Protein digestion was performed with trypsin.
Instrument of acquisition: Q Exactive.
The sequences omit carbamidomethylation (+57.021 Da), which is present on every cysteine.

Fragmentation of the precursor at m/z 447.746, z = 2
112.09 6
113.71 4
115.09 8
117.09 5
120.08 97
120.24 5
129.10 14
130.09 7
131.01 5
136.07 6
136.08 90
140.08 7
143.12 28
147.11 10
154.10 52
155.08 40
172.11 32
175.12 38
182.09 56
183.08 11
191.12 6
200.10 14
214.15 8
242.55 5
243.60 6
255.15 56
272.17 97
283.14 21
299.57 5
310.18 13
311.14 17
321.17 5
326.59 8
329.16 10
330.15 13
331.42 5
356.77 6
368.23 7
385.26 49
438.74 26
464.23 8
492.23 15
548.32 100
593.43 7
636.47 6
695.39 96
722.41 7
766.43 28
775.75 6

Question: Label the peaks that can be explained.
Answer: 175.12 (y1), 272.17 (y2), 385.26 (y3), 548.32 (y4), 695.39 (y5), 766.43 (y6), 200.10 (b2), 255.15 (y2-17), 368.23 (y3-17), 182.09 (b2-18), 183.08 (b2-17), 329.16 (b3-18), 330.15 (b3-17), 492.23 (b4-18), 172.11 (a2), 438.74 (precursor-18^2+), 283.14 (int FY-28), 311.14 (int FY), 112.09 (imm(R-17)), 120.08 (imm(F)), 136.08 (imm(Y))

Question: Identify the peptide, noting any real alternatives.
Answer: QAFYIPR (very strong, 99%)

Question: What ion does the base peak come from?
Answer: Assignment for m/z 548.32: y4, i.e. the last 4 residues (YIPR), charge 1+.

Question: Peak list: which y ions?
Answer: y1, y2, y3, y4, y5 and y6.